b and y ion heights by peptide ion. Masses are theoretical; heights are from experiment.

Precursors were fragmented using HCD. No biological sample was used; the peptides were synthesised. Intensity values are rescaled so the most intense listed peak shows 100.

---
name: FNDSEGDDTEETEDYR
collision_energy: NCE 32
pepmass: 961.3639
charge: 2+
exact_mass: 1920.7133
productMz: [175.119, 262.119, 338.182, 377.146, 453.209, 464.178, 582.252, 593.220, 650.242, 683.299, 765.269, 812.342, 880.296, 941.385, 1042.432, 1157.459, 1272.486, 1329.508, 1458.550, 1545.582, 1660.609]
i: [15, 37, 100, 31, 16, 7, 11, 3, 1, 28, 2, 27, 1, 19, 31, 25, 14, 62, 17, 16, 12]
annotation: ["y(1)", "b(2)", "y(2)", "b(3)", "y(3)", "b(4)", "y(4)", "b(5)", "b(6)", "y(5)", "b(7)", "y(6)", "b(8)", "y(7)", "y(8)", "y(9)", "y(10)", "y(11)", "y(12)", "y(13)", "y(14)"]

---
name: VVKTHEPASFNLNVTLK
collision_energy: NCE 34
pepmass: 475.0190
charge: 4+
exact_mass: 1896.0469
productMz: [147.113, 199.144, 230.660, 260.197, 283.176, 317.175, 344.224, 347.698, 361.245, 396.224, 431.743, 460.313, 474.779, 475.259, 548.793, 565.346, 574.356, 584.321, 605.814, 662.356, 687.440, 694.388, 735.391, 801.483, 862.478, 949.510, 1096.579, 1210.621]
i: [71, 45, 2, 57, 1, 6, 4, 12, 91, 5, 11, 70, 5, 67, 28, 8, 100, 4, 51, 7, 25, 33, 2, 7, 7, 12, 8, 4]
annotation: ["y(1)", "b(2)", "y(4)(2+)", "y(2)", "b(5)(2+)", "b(9)(3+)", "y(6)(2+)", "b(6)(2+)", "y(3)", "b(7)(2+)", "b(8)(2+)", "y(4)", "y(8)(2+)", "b(9)(2+)", "b(10)(2+)", "b(5)", "y(5)", "b(16)(3+)", "b(11)(2+)", "b(12)(2+)", "y(6)", "b(6)", "y(13)(2+)", "y(7)", "b(8)", "b(9)", "b(10)", "b(11)"]

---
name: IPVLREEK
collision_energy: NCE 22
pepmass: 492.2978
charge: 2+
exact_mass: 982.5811
productMz: [147.113, 211.144, 276.155, 310.213, 387.229, 419.245, 423.297, 435.756, 561.299, 579.398, 674.383, 708.440, 773.452, 837.483, 870.504]
i: [4, 6, 10, 2, 2, 1, 1, 100, 1, 1, 4, 11, 11, 4, 10]
annotation: ["y(1)", "b(2)", "y(2)", "b(3)", "y(6)(2+)", "b(7)(2+)", "b(4)", "y(7)(2+)", "y(4)", "b(5)", "y(5)", "b(6)", "y(6)", "b(7)", "y(7)"]

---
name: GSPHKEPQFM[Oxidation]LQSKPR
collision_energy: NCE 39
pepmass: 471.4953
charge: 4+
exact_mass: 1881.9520
productMz: [145.061, 175.119, 242.114, 245.126, 272.172, 364.724, 379.172, 400.267, 416.557, 431.214, 438.242, 466.227, 487.299, 504.749, 507.267, 511.776, 547.956, 575.805, 578.266, 580.307, 615.357, 624.332, 636.310, 728.441, 752.901, 821.430, 875.477, 1022.545, 1247.656]
i: [16, 38, 2, 2, 78, 7, 4, 16, 4, 5, 6, 4, 100, 3, 2, 6, 3, 4, 4, 2, 56, 11, 5, 44, 2, 2, 4, 5, 3]
annotation: ["b(2)", "y(1)", "b(3)", "b(7)(3+)", "y(2)", "y(6)(2+)", "b(4)", "y(3)", "y(10)(3+)", "b(8)(2+)", "y(7)(2+)", "b(12)(3+)", "y(4)", "b(9)(2+)", "b(5)", "y(8)(2+)", "y(13)(3+)", "y(9)(2+)", "b(10)(2+)", "y(14)(3+)", "y(5)", "y(10)(2+)", "b(6)", "y(6)", "y(12)(2+)", "y(13)(2+)", "y(7)", "y(8)", "y(10)"]

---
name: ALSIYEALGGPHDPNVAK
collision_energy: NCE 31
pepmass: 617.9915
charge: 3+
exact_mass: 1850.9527
productMz: [147.113, 185.128, 218.150, 272.160, 317.218, 385.245, 390.704, 431.261, 439.230, 467.741, 496.251, 528.314, 552.793, 588.312, 643.341, 652.833, 677.350, 734.365, 780.400, 790.907, 834.423, 877.453, 890.965, 934.474, 991.496, 1104.580, 1175.617, 1304.659, 1467.723]
i: [17, 54, 23, 28, 4, 1, 1, 2, 4, 5, 20, 75, 22, 42, 8, 35, 3, 100, 4, 15, 45, 18, 1, 18, 50, 15, 12, 5, 3]
annotation: ["y(1)", "b(2)", "y(2)", "b(3)", "y(3)", "b(4)", "y(7)(2+)", "y(4)", "y(8)(2+)", "y(9)(2+)", "y(10)(2+)", "y(5)", "y(11)(2+)", "y(12)(2+)", "y(6)", "y(13)(2+)", "b(6)", "y(14)(2+)", "y(7)", "y(15)(2+)", "y(16)(2+)", "y(8)", "y(17)(2+)", "y(9)", "y(10)", "y(11)", "y(12)", "y(13)", "y(14)"]

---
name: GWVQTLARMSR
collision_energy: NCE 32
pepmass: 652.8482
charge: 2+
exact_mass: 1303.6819
productMz: [175.119, 244.108, 262.151, 343.176, 367.211, 393.191, 417.734, 456.756, 471.235, 481.764, 531.298, 572.283, 620.330, 624.338, 733.414, 834.461, 912.505, 962.520, 1043.546, 1061.588, 1130.578]
i: [43, 100, 7, 20, 3, 11, 3, 2, 4, 16, 27, 4, 7, 10, 6, 8, 6, 16, 5, 9, 21]
annotation: ["y(1)", "b(2)", "y(2)", "b(3)", "y(6)(2+)", "y(3)", "y(7)(2+)", "b(8)(2+)", "b(4)", "y(8)(2+)", "y(9)(2+)", "b(5)", "y(5)", "y(10)(2+)", "y(6)", "y(7)", "b(8)", "y(8)", "b(9)", "y(9)", "b(10)"]

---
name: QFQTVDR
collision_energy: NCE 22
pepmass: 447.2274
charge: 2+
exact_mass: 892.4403
productMz: [175.119, 276.134, 290.146, 309.664, 383.198, 389.214, 404.193, 490.262, 505.241, 618.321, 719.336, 765.389]
i: [15, 21, 49, 13, 3, 41, 4, 100, 1, 53, 1, 8]
annotation: ["y(1)", "b(2)", "y(2)", "y(5)(2+)", "y(6)(2+)", "y(3)", "b(3)", "y(4)", "b(4)", "y(5)", "b(6)", "y(6)"]

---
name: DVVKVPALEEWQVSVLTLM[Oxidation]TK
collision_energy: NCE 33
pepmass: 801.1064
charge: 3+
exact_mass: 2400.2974
productMz: [147.113, 215.103, 248.160, 314.171, 395.196, 442.266, 508.280, 541.334, 609.328, 638.387, 709.424, 722.412, 821.480, 822.508, 908.512, 951.551, 1007.581, 1080.594, 1135.639, 1266.673]
i: [17, 42, 16, 19, 50, 19, 36, 79, 61, 15, 24, 55, 24, 41, 100, 29, 55, 95, 8, 18]
annotation: ["y(1)", "b(2)", "y(2)", "b(3)", "y(3)", "b(4)", "y(4)", "b(5)", "y(5)", "b(6)", "b(7)", "y(6)", "y(7)", "b(8)", "y(8)", "b(9)", "y(9)", "b(10)", "y(10)", "b(11)"]

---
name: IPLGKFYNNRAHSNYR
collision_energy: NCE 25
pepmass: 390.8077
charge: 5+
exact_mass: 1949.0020
productMz: [175.119, 211.144, 270.132, 338.182, 338.662, 374.180, 377.852, 432.206, 452.225, 452.231, 471.258, 481.229, 509.252, 523.927, 539.257, 542.934, 566.274, 580.629, 647.805, 721.340, 813.898]
i: [8, 10, 3, 5, 2, 1, 2, 9, 7, 7, 23, 13, 7, 9, 10, 100, 17, 84, 18, 31, 4]
annotation: ["y(1)", "b(2)", "y(4)(2+)", "y(2)", "y(5)(2+)", "y(6)(2+)", "y(9)(3+)", "y(10)(3+)", "y(3)", "y(7)(2+)", "b(12)(3+)", "y(11)(3+)", "y(8)(2+)", "y(12)(3+)", "y(4)", "y(13)(3+)", "y(9)(2+)", "y(14)(3+)", "y(10)(2+)", "y(11)(2+)", "y(13)(2+)"]